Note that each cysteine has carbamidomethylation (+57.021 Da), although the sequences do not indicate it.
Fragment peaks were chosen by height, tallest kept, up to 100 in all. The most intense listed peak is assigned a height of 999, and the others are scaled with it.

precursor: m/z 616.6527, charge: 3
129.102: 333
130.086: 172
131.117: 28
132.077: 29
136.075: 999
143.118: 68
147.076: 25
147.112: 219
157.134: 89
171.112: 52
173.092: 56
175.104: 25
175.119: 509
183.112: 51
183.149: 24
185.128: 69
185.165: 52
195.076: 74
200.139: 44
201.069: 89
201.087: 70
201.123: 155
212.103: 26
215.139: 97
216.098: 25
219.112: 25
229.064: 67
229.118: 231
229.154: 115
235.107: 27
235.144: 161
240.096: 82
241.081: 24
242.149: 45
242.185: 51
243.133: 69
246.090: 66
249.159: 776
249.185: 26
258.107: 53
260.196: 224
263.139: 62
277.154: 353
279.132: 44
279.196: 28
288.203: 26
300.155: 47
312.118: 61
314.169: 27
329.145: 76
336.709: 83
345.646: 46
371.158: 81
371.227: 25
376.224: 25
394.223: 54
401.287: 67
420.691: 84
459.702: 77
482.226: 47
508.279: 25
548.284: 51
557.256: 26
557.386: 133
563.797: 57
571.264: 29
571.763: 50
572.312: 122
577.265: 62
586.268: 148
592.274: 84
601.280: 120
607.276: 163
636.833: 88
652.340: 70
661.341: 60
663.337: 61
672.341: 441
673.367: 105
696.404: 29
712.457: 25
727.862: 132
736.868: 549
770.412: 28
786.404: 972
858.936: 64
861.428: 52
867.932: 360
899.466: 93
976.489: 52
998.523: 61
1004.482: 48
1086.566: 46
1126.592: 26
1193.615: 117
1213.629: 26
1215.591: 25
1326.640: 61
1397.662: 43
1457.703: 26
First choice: IYVEAEQVEDDRLLR (very strong, 99%)
Protein match: Puromycin-sensitive aminopeptidase (NPEPPS, P55786)
Protein positions: 506-520
Neutral mass: 1846.936 Da
Residues the ladder does not order: V8-E9
Peak assignments: 136.075 Y immonium, 786.404 y13^2, 249.159 a2, 736.868 y12^2, 175.119 y1, 672.341 y11^2, 867.932 y14^2, 277.154 b2, 229.118 int. VE, 235.144 int. YV-CO, 201.123 int. VE-CO, 557.386 y4, 727.862 y12-H2O^2, 572.312 y9^2, 899.466 y7-NH3, 636.833 y10^2, 336.709 y5^2, 240.096 int. EQ-H2O, 329.145 int. AEQ, 201.087 int. EA, 401.287 y3, 858.936 y14-H2O^2, 263.139 int. YV, 663.337 y11-H2O^2, 998.523 y8-NH3, 563.797 y9-NH3^2, 173.092 int. EA-CO, 394.223 y6^2, 258.107 int. EQ, 300.155 int. VEA, 279.196 y4^2, 770.412 y6-NH3, 1126.592 y9-NH3, 288.203 y2, 508.279 y8^2, 376.224 b3

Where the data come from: Species sampled: Homo sapiens. Sample conditions: clinical group: rheumatoid arthritis; material: CD14+ monocytes; treatment: tocilizumab; time: 4 months; method: LC-MS/MS Q Exactive. Precursor fragmentation: HCD.